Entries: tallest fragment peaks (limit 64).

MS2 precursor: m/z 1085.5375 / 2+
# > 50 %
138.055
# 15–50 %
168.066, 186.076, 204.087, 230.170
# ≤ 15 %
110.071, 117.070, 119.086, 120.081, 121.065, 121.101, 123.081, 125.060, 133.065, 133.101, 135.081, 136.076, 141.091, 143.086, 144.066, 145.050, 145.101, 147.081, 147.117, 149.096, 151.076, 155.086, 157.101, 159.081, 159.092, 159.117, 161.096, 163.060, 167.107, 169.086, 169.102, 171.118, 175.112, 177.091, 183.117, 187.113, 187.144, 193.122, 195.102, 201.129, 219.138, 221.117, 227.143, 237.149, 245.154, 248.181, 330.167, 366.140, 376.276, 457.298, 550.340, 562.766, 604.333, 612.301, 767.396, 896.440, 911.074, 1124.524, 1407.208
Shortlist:
1. [+229.1629]-NIM[+15.9949]YENNVITIDLMQN | low
Precursor neutral mass: 2169.060 Da
Annotated peaks:
- b2, 457.298
- b3, 604.333
- b4, 767.396
- b5, 896.440
- b7, 1124.524
- Y immonium, 136.076
- tag ion, 230.170

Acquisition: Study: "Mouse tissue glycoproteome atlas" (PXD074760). Source organism: Mus musculus. Conditions of this sample: strain: C57BL/6N; material: small intestine; extract: glycopeptide enriched (ZIC-HILIC); sex: 5 male and 5 female mice plus pooled reference in one TMT set. Proteolysis was carried out with trypsin. Run on Orbitrap Exploris 240, fragmented with HCD.